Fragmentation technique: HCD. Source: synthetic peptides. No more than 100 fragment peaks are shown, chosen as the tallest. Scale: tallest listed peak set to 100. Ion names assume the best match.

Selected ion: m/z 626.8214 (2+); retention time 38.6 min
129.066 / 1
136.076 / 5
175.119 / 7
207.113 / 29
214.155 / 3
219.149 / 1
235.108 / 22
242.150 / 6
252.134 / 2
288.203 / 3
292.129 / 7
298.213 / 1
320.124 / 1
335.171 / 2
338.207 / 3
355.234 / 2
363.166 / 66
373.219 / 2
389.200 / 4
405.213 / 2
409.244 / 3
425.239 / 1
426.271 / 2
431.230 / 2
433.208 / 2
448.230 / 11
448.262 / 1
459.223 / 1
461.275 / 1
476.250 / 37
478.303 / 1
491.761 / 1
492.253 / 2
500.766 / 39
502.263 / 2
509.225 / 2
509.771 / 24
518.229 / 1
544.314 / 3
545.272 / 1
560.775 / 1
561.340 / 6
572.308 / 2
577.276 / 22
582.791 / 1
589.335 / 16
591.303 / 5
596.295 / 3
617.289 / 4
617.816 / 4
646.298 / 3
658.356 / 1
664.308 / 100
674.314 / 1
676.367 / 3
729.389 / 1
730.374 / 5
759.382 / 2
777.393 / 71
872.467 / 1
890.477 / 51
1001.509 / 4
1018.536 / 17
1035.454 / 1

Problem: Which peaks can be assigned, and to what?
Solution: 664.308 y5 | 777.393 y6 | 363.166 b3 | 890.477 y7 | 500.766 y8-H2O 2+ | 476.250 b4 | 207.113 a2 | 509.771 y8 2+ | 577.276 y4 | 235.108 b2 | 1018.536 y8 | 589.335 b5 | 448.230 y3 | 175.119 y1 | 292.129 int(YQ) | 561.340 a5 | 242.150 int(QL) | 136.076 immonium Y | 591.303 y9 2+ | 617.816 prec-H2O 2+ | 1001.509 y8-NH3 | 389.200 y6 2+ | 288.203 y2 | 676.367 b6 | 214.155 int(QL-CO) | 646.298 y5-H2O | 405.213 int(YQL) | 572.308 b5-NH3 | 355.234 int(QLL) | 759.382 y6-H2O | 335.171 a3 | 582.791 y9-NH3 2+ | 658.356 b6-H2O | 872.467 y7-H2O | 459.223 b4-NH3

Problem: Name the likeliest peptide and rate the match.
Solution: AYQLLSEC[Carbamidomethyl]LR
Assignment confidence: 0.99
Other contenders: -

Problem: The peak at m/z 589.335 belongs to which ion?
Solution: m/z 589.335, ion b5, the first 5 residues (AYQLL), charge 1+.

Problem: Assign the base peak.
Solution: Assignment for m/z 664.308: y5, i.e. the last 5 residues (SECLR), charge 1+.